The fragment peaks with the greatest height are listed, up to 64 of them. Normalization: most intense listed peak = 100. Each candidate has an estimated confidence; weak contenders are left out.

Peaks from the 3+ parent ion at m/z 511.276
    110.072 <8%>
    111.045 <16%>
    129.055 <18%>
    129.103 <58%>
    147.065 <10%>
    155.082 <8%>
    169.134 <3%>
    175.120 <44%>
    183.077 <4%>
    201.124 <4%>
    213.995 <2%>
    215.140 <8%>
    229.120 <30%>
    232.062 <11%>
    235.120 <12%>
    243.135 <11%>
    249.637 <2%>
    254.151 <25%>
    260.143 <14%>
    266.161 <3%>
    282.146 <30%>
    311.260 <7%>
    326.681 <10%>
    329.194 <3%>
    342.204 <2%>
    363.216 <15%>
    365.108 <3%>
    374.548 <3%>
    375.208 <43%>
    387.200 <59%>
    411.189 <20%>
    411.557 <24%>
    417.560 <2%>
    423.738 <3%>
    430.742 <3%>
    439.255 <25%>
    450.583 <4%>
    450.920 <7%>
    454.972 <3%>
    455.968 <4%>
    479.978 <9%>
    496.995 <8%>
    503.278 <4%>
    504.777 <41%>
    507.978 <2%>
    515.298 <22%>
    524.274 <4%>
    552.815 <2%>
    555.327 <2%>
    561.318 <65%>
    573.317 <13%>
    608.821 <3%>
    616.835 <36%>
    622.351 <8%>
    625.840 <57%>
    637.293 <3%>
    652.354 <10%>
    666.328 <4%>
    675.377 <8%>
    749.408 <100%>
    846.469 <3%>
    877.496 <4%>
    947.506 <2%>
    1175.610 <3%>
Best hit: [Gln->pyro-Glu]-QAVELMKPHKPDR (prob. 0.99)
PTMs: cyclisation to pyroglutamate on the N-terminus | Elemental formula: C67H110N20O19S | Share of listed intensity explained: 77% | Precursor neutral mass: 1530.806 Da
Peak labels:
y(6) 749.408
y(9)²⁺ 561.318
y(3) 387.200
y(10)²⁺ 625.840
y(1) 175.120
y(6)²⁺ 375.208
y(8)²⁺ 504.777
y(10)-H2O²⁺ 616.835
VE internal 229.120
b(3) 282.146
a(3) 254.151
y(7)²⁺ 439.255
y(4) 515.298
b(4) 411.189
KPH internal 363.216
MK internal 260.143
b(10)²⁺ 573.317
PH internal 235.120
EL internal 243.135
y(5)²⁺ 326.681
y(5) 652.354
imm. H 110.072
y(11)²⁺ 675.377
a(2) 155.082
EL-CO internal 215.140
b(2) 183.077
VE-CO internal 201.124
y(11)³⁺ 450.583
b(5) 524.274
y(7) 877.496
HK internal 266.161
y(7)-NH3²⁺ 430.742
y(10)³⁺ 417.560
VEL internal 342.204
y(4)-NH3²⁺ 249.637

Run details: The sample derives from Homo sapiens. The fragmentation method was HCD.